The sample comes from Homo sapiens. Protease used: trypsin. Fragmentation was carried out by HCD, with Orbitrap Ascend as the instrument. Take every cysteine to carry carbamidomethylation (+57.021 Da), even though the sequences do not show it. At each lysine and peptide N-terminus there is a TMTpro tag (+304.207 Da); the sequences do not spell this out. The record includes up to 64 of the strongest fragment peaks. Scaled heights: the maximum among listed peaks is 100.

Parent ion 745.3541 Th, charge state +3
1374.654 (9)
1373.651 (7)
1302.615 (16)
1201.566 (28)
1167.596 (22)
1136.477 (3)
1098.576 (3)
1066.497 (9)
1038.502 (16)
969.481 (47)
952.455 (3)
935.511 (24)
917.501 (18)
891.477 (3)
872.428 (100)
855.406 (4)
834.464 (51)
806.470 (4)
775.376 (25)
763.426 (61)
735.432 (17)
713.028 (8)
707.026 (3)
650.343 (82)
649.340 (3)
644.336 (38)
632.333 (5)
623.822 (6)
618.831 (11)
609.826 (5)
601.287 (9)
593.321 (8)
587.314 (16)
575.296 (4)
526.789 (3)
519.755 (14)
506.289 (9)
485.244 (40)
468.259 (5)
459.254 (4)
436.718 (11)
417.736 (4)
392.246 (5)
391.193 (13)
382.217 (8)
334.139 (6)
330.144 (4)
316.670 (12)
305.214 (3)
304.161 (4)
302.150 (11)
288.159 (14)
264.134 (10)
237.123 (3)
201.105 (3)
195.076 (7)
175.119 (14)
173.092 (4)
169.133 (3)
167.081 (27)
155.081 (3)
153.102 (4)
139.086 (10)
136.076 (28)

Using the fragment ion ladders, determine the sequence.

The 3+ precursor at m/z 745.3541 corresponds to a neutral mass of 2233.040 Da.

From a start of water plus a proton (19.018), the y ions read from the C-terminal end:
y1 175.119: +156.101 = R
y2 304.161: +129.042 = E
y3 391.193: +87.032 = S
y5 587.314: +196.121 = a gap that may be P + V (this step gives no order)
y6 644.336: +57.022 = G
y7 775.376: +131.040 = M
y8 872.428: +97.052 = P
y9 969.481: +97.053 = P
y10 1136.477: +166.996 = S(+79.97)
From the last y ion up to MH+: 1097.57 = an unread stretch

b series read N-terminus first; origin at a proton (1.007):
b1 392.246: +391.239 = S with the terminal +304.21
b2 506.289: +114.043 = N
b3 593.321: +87.032 = S
b4 650.343: +57.022 = G
b5 763.426: +113.083 = L/I
b6 834.464: +71.038 = A
b7 935.511: +101.047 = T
b8 1098.576: +163.065 = Y

These steps get as far as SNSGLATYS[Phospho]PPMG(196.121 Da)SER, leaving the gaps open. L is written for L/I.

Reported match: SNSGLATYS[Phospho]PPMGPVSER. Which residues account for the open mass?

196.121 Da is PV, whose residues add up to 196.121.
The peptide's calculated mass is 2233.041 Da.

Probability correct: 0.99
Ion assignments:
872.428 → y8
650.343 → b4
763.426 → b5
834.464 → b6
969.481 → y9
485.244 → y9(2+)
644.336 → y6
136.076 → imm(Y)
1201.566 → y11-98
775.376 → y7
935.511 → b7
1167.596 → b9-98
917.501 → b7-18
735.432 → a5
1038.502 → y10-98
1302.615 → y12-98
587.314 → y5
175.119 → y1
519.755 → y10-98(2+)
391.193 → y3
436.718 → y8(2+)
601.287 → y11-98(2+)
506.289 → b2
1374.654 → y13-98 M+1
593.321 → b3
1373.651 → y13-98
392.246 → b1
632.333 → b4-18
173.092 → int(AT)
806.470 → a6
304.161 → y2
855.406 → y8-17
1136.477 → y10
952.455 → y9-17
155.081 → int(GP)
1098.576 → b8
237.123 → y4-17(2+)
305.214 → intact tag